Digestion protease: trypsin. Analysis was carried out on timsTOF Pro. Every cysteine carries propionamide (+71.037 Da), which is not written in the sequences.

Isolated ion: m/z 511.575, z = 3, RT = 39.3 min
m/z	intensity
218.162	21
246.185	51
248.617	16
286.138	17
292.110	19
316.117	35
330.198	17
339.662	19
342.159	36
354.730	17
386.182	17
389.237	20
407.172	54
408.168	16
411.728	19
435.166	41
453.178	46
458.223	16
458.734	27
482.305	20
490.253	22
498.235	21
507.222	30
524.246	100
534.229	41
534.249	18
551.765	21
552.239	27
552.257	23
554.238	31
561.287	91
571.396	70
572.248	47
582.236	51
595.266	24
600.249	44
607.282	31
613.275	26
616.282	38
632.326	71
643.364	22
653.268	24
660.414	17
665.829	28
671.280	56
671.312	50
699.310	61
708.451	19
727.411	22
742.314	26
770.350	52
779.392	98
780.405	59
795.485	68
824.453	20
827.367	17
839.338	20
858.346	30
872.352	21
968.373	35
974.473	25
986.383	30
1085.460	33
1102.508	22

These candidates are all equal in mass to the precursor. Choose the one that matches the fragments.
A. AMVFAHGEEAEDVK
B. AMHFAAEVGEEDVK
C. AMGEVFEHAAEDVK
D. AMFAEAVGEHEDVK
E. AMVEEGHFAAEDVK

Option E.

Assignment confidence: firm, 99%
Assigned peaks: 246.19 y(2) +VK | 490.25 y(4) +ED | 561.29 y(5) +A | 632.33 y(6) +A | 779.39 y(7) +F | 458.73 y(8)++ +H | 1102.51 y(10) +EG | 551.77 y(10)++ | 616.28 y(11)++ +E | 665.83 y(12)++ +V | 607.28 y(11)-H2O++ | 316.12 internal EEG | 342.16 internal GHF